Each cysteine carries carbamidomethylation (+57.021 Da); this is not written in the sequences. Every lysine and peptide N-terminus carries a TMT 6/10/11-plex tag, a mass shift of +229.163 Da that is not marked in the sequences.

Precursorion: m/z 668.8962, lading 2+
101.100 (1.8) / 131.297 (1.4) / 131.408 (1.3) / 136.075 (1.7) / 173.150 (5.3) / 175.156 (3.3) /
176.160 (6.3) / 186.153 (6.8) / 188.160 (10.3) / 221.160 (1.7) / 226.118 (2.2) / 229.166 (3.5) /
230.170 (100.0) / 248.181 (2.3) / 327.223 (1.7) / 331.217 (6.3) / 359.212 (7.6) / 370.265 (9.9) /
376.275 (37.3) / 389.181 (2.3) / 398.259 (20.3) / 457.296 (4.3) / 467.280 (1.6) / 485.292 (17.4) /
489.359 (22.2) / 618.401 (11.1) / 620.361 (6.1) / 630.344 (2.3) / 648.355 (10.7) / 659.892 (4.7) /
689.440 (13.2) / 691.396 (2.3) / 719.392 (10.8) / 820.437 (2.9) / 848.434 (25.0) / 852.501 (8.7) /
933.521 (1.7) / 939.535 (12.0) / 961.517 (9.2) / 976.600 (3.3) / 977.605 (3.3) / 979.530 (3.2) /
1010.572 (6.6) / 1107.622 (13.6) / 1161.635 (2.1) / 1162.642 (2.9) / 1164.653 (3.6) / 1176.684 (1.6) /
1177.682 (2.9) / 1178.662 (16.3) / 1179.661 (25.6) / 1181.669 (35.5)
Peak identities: 136.075 [Imm-Y] | 230.170 [cleaved tag] | 327.223 [b1] | 370.265 [a2] | 376.275 [y1] | 398.259 [b2] | 457.296 [a3] | 467.280 [b3-H2O] | 485.292 [b3] | 489.359 [y2] | 618.401 [y3] | 620.361 [a4] | 630.344 [b4-H2O] | 648.355 [b4] | 659.892 [p-H2O 2+] | 689.440 [y4] | 691.396 [a5] | 719.392 [b5] | 820.437 [a6] | 848.434 [b6] | 852.501 [y5] | 933.521 [a7] | 939.535 [y6] | 961.517 [b7] | 1010.572 [y7]
Putative peptide: PASYAEIK
Confidence in the match: almost certain
Alternative assignments: n/a
PTMs: only the fixed ones | Molecular formula: C56[13C]8H103N11[15N]2O17 | Calculated monoisotopic mass: 1335.7804 Da | Error: -1.9 ppm | Explained intensity: 66% | Cleavages seen: 7 of 7 | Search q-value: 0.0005

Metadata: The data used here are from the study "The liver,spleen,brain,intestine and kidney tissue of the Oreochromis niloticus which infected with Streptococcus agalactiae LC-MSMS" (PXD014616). The sample under study is from Oreochromis niloticus niloticus. Nile tilapia were infected with a virulent Streptococcus agalactiae strain (HN016) or its attenuated passage-derived strain (YM001), alongside uninfected controls, to study how the pathogen causes acute meningitis. Host tissues were analysed by TMT-labelled quantitative proteomics with high-pH peptide fractionation. Recorded for this sample: fraction: 10. Proteolysis was carried out with trypsin. Acquisition details: instrument Q Exactive, fragmentation HCD.